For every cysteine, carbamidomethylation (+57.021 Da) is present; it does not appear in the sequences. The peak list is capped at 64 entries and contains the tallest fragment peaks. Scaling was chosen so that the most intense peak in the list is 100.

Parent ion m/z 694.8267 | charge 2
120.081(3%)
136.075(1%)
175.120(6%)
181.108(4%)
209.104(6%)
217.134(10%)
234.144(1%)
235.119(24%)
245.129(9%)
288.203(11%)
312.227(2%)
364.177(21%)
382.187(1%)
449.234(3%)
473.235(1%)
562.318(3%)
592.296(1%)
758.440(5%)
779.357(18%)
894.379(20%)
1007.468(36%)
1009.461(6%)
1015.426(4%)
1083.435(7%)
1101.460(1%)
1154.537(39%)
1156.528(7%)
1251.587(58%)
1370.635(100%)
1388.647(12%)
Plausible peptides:
- HPFLDCAMELR - high, 99%
Chemical formula: C60H93N17O17S2
Error: +0.8 ppm
Share of listed intensity explained: 66%
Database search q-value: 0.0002
Order not shown by the fragments: C6-E9
Explained peaks:
- y10, 1251.587
- y9, 1154.537
- y8, 1007.468
- b2, 235.119
- b3-H2O, 364.177
- y7, 894.379
- y6, 779.357
- parent, 1388.647
- y2, 288.203
- internal PF-CO, 217.134
- internal PF, 245.129
- b9-H2O, 1083.435
- y1, 175.120
- immonium F, 120.081
- b5-H2O, 592.296
- b3, 382.187
- b9, 1101.460

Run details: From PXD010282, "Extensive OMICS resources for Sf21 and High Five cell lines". The study's record names Spodoptera frugiperda and Trichoplusia ni. Digestion protease: trypsin. Fragment peaks have been charge-reduced to 1+ wherever their charge could be determined.